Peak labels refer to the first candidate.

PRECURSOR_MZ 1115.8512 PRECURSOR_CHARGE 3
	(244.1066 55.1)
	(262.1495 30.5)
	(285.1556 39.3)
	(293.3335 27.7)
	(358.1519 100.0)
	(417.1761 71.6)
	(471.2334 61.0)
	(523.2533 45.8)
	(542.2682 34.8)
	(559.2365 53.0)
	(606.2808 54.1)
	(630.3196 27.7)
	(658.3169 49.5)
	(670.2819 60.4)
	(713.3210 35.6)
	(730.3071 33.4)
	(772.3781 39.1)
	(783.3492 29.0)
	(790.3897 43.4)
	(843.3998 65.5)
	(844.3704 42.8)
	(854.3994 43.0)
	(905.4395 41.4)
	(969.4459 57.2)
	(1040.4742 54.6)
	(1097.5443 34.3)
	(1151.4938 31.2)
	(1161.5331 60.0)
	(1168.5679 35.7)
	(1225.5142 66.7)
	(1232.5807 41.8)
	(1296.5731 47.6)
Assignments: 358.1519 is b3; 417.1761 is int(PGFD); 471.2334 is b4; 670.2819 is y6; 969.4459 is y9; 244.1066 is b2; 1040.4742 is y10; 1296.5731 is y13; 523.2533 is y5; 854.3994 is y8; 905.4395 is y9-64; 285.1556 is int(AVN); 713.3210 is b6-17; 542.2682 is int(WNIQ); 1151.4938 is y11-17
Likeliest peptide: GWNIQMSYPGFDAAVNAVQAGQADAIM[Oxidation]AGM[Oxidation]TK (strong, 90%)
Mass error: +1.6 ppm
Explained intensity: 51%
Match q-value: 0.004
Source protein: Amino acid ABC transporter, amino acid-binding protein/permease protein (SP_1241, A0A0H2UQ91)
Observed mass: 3344.532 Da
Order taken from the database: G1-W2, Q5-Q19, A20-Q22, A25-I26, A28-K32

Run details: Derived from Streptococcus pneumoniae TIGR4. The digesting enzyme was trypsin. Which instrument? Q Exactive HF.